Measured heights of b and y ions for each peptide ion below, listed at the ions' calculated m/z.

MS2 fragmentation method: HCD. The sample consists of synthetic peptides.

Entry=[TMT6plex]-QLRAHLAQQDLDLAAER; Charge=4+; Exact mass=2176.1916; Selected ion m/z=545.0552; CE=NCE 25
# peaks
375.199 -> 250 y3
446.236 -> 500 y4
464.263 -> 999 b10(3+)
510.319 -> 250 b7(2+)
540.300 -> 874 b12(3+)
559.320 -> 375 y5
574.349 -> 250 b8(2+)
674.347 -> 624 y6
695.891 -> 749 b10(2+)
787.431 -> 125 y7
809.947 -> 500 b12(2+)
902.458 -> 125 y8
$$$$

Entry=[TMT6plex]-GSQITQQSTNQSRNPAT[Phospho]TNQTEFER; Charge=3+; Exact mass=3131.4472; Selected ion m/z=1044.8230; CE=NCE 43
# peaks
175.119 -> 759 y1
287.192 -> 210 b1
304.162 -> 60 y2
374.224 -> 340 b2
451.230 -> 350 y3
502.282 -> 999 b3
580.273 -> 100 y4
615.366 -> 519 b4
681.320 -> 120 y5
716.414 -> 310 b5
809.379 -> 60 y6
823.426 -> 70 b13(2+)
844.473 -> 250 b6
923.422 -> 110 y7
972.531 -> 160 b7
986.929 -> 60 y16(2+)
1024.469 -> 130 y8
1205.483 -> 100 y9
1276.521 -> 90 y10
1373.573 -> 260 y11
1487.616 -> 70 y12
$$$$

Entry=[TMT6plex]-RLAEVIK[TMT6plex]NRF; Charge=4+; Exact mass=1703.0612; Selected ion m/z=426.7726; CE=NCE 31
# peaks
166.086 -> 333 y1
193.639 -> 279 b1(2+)
285.700 -> 43 b3(2+)
322.187 -> 32 y2
350.221 -> 548 b4(2+)
397.248 -> 311 y4(2+)
399.755 -> 408 b5(2+)
423.620 -> 666 b7(3+)
436.230 -> 97 y3
453.790 -> 687 y5(2+)
461.634 -> 698 b8(3+)
503.324 -> 999 y6(2+)
567.845 -> 784 y7(2+)
603.364 -> 473 y8(2+)
659.906 -> 226 y9(2+)
699.435 -> 64 b4
798.503 -> 86 b5
906.572 -> 43 y5
$$$$

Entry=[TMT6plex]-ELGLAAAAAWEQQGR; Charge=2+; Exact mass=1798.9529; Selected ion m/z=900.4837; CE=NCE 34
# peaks
175.119 -> 160 y1
232.140 -> 80 y2
359.213 -> 999 b1
472.297 -> 390 b2
488.258 -> 270 y4
529.318 -> 410 b3
617.300 -> 60 y5
642.402 -> 320 b4
713.440 -> 260 b5
784.477 -> 200 b6
803.379 -> 70 y6
855.514 -> 160 b7
874.417 -> 90 y7
926.551 -> 130 b8
945.454 -> 100 y8
997.588 -> 150 b9
1016.491 -> 110 y9
1087.528 -> 150 y10
1158.565 -> 150 y11
1183.667 -> 20 b10
1271.649 -> 30 y12
1312.710 -> 30 b11
1328.671 -> 90 y13
1441.755 -> 50 y14
$$$$

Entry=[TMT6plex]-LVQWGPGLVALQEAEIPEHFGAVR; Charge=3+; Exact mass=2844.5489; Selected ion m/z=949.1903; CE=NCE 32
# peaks
175.119 -> 40 y1
274.187 -> 10 y2
343.254 -> 40 b1
343.690 -> 50 y6(2+)
345.224 -> 10 y3
402.246 -> 70 y4
442.323 -> 80 b2
456.738 -> 210 y8(2+)
513.280 -> 80 y9(2+)
549.314 -> 70 y5
570.381 -> 170 b3
577.801 -> 10 y10(2+)
613.320 -> 30 y11(2+)
677.841 -> 20 y12(2+)
686.373 -> 110 y6
741.870 -> 20 y13(2+)
756.461 -> 170 b4
798.412 -> 30 y14(2+)
813.482 -> 270 b5
815.416 -> 30 y7
833.931 -> 20 y15(2+)
912.469 -> 999 y8
967.556 -> 220 b7
1025.553 -> 170 y9
1080.640 -> 220 b8
1154.595 -> 160 y10
1179.709 -> 220 b9
1225.632 -> 200 y11
1250.746 -> 200 b10
1354.675 -> 160 y12
1363.830 -> 130 b11
1482.734 -> 120 y13
1491.889 -> 20 b12
1595.818 -> 50 y14
1620.931 -> 10 b13
1666.855 -> 40 y15
1821.011 -> 20 b15
1934.095 -> 10 b16
$$$$

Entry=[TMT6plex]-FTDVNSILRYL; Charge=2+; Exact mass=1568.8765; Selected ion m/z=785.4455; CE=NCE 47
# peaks
132.102 -> 20 y1
295.165 -> 100 y2
377.239 -> 230 b1
451.266 -> 100 y3
478.286 -> 90 b2
564.350 -> 80 y4
593.313 -> 999 b3
677.434 -> 30 y5
692.382 -> 320 b4
764.466 -> 30 y6
806.425 -> 350 b5
878.509 -> 20 y7
893.457 -> 240 b6
977.578 -> 190 y8
1006.541 -> 30 b7
1092.605 -> 20 y9
1119.625 -> 20 b8
1193.652 -> 20 y10
$$$$

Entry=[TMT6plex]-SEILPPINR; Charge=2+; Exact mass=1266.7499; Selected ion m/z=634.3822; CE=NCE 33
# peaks
175.119 -> 430 y1
289.162 -> 50 y2
317.202 -> 170 b1
446.245 -> 430 b2
499.299 -> 50 y4
559.329 -> 490 b3
596.352 -> 559 y5
672.413 -> 999 b4
709.436 -> 160 y6
769.466 -> 40 b5
822.520 -> 130 y7
951.562 -> 70 y8
979.603 -> 40 b7
1093.646 -> 50 b8
$$$$

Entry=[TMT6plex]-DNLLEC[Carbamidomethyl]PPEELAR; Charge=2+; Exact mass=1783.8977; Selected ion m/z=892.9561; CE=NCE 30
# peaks
175.119 -> 609 y1
246.156 -> 90 y2
345.197 -> 999 b1
359.240 -> 370 y3
459.240 -> 519 b2
488.283 -> 410 y4
572.324 -> 699 b3
685.408 -> 669 b4
714.378 -> 110 y6
811.431 -> 929 y7
814.451 -> 959 b5
971.461 -> 669 y8
974.481 -> 969 b6
1071.534 -> 30 b7
1100.504 -> 400 y9
1213.588 -> 410 y10
1297.630 -> 100 b9
1326.672 -> 150 y11
1426.672 -> 130 b10
1440.715 -> 350 y12
1539.756 -> 40 b11
1610.793 -> 80 b12
$$$$

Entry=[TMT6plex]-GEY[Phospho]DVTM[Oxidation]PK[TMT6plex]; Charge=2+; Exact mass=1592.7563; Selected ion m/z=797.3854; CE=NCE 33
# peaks
287.192 -> 120 b1
376.276 -> 240 y1
416.234 -> 160 b2
473.328 -> 999 y2
620.364 -> 110 y3
659.264 -> 50 b3
721.412 -> 90 y4
774.291 -> 629 b4
820.480 -> 200 y5
873.359 -> 200 b5
974.407 -> 160 b6
1121.442 -> 170 b7
$$$$

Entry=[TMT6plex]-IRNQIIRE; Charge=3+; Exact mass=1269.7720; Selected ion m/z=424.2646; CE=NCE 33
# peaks
148.060 -> 100 y1
250.181 -> 280 b2(2+)
304.162 -> 220 y2
307.203 -> 170 b3(2+)
343.254 -> 170 b1
371.232 -> 400 b4(2+)
417.246 -> 999 y3
427.774 -> 519 b5(2+)
484.316 -> 460 b6(2+)
530.330 -> 420 y4
613.398 -> 120 b3
658.388 -> 160 y5
772.431 -> 110 y6
854.541 -> 90 b5
$$$$